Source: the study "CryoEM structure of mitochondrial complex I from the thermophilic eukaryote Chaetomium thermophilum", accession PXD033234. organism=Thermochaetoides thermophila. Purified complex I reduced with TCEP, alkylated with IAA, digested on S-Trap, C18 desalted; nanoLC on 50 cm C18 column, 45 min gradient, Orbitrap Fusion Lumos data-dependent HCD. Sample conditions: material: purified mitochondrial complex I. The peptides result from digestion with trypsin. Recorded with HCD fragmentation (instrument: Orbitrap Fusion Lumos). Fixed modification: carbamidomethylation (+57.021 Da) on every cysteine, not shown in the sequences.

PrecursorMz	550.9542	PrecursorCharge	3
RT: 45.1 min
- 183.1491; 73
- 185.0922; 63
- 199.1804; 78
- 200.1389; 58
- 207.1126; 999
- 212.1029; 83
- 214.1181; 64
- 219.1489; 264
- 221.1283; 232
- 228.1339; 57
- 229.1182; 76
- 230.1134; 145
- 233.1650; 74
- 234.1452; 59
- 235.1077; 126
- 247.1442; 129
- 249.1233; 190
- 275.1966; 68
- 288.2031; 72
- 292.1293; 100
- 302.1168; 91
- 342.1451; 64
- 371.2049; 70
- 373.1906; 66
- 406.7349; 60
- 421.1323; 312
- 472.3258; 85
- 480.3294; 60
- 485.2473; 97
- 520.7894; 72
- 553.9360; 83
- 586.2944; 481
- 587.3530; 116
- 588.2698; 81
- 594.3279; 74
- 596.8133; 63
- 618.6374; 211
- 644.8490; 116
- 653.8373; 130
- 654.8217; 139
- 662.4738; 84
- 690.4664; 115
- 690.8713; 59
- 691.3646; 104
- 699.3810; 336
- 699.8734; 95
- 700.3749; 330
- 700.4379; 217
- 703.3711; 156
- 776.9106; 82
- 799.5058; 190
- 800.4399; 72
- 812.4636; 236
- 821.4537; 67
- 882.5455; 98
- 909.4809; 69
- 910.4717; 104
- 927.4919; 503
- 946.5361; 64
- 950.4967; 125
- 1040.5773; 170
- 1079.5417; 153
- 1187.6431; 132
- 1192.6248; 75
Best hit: AYQTFIDLLTNHSK
ID confidence: 0.99
Modifications: none | Calculated monoisotopic mass: 1649.8413 Da | Precursor mass error: -0.3 ppm | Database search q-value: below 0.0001 | Protein match: Protein CASP (CTHT_0067910, G0SGX5)
Identified fragments: a2 207.1126 | y8 927.4919 | y5 586.2944 | y6 699.3810 | y7 812.4636 | internal TF-CO 221.1283 | internal TF 249.1233 | y9 1040.5773 | internal QT 230.1134 | y10 1187.6431 | b2 235.1077 | y11 2+ 644.8490 | y8-NH3 910.4717 | internal YQ 292.1293 | y4 485.2473 | y12-H2O 2+ 699.8734 | internal QT-H2O 212.1029 | internal ID 229.1182 | y10 2+ 594.3279 | y9 2+ 520.7894 | y3 371.2049 | y8-H2O 909.4809 | y7 2+ 406.7349 | y2 234.1452